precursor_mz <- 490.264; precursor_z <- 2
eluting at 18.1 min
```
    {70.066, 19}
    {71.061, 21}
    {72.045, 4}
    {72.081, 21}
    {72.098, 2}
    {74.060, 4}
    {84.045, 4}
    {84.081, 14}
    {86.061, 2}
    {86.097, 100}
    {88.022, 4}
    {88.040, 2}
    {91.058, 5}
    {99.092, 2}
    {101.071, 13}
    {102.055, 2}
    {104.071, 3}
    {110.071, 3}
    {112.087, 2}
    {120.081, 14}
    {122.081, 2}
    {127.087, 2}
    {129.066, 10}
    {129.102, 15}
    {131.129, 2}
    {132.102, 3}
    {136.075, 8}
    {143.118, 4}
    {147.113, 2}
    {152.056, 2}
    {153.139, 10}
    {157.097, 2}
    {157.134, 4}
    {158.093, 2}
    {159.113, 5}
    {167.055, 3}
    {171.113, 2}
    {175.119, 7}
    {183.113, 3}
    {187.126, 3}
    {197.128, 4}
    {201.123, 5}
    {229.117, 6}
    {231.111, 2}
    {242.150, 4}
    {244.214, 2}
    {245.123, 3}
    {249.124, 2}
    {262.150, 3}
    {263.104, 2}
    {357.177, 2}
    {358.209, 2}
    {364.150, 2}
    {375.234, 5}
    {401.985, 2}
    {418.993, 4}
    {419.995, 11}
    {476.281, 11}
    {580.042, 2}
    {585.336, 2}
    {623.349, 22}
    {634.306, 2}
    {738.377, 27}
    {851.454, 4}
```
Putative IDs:
- GALDFTLSR: firm
Mods: none | Elemental formula: C43H70N12O14 | Theoretical neutral mass: 978.5134 Da | Explained intensity: 56% | Backbone bonds with an ion: 7 of 8 | Source protein: Protein transport protein Sec16A (SEC16A, O15027) | Protein positions: 992-1000 | Species: Homo sapiens | Precursor neutral mass: 978.513 Da | Order not shown by the fragments: G1-A2
Marked peaks: 74.060 -> immonium T | 86.097 -> immonium L/I | 88.040 -> immonium D | 101.071 -> a2 | 112.087 -> immonium R-NH3 | 120.081 -> immonium F | 129.066 -> b2 | 158.093 -> y1-NH3 | 175.119 -> y1 | 183.113 -> internal-LS-H2O | 201.123 -> internal-LS | 229.117 -> internal-LD | 231.111 -> internal-FT-H2O | 242.150 -> b3 | 245.123 -> y2-NH3 | 249.124 -> internal-FT | 262.150 -> y2 | 263.104 -> internal-DF | 357.177 -> b4 | 358.209 -> y3-NH3 | 364.150 -> internal-DFT | 375.234 -> y3 | 476.281 -> y4 | 623.349 -> y5 | 738.377 -> y6 | 851.454 -> y7

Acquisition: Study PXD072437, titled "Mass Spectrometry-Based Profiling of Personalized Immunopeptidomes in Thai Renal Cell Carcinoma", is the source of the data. The sample was prepared from Homo sapiens. Sample details: material: kidney tumour tissue; clinical group: renal cell carcinoma; extract: HLA class I immunopeptides (W6/32 immunoprecipitation); fraction: 5. Protease treatment was omitted before the peptides were measured. Instrument used: Q Exactive HF.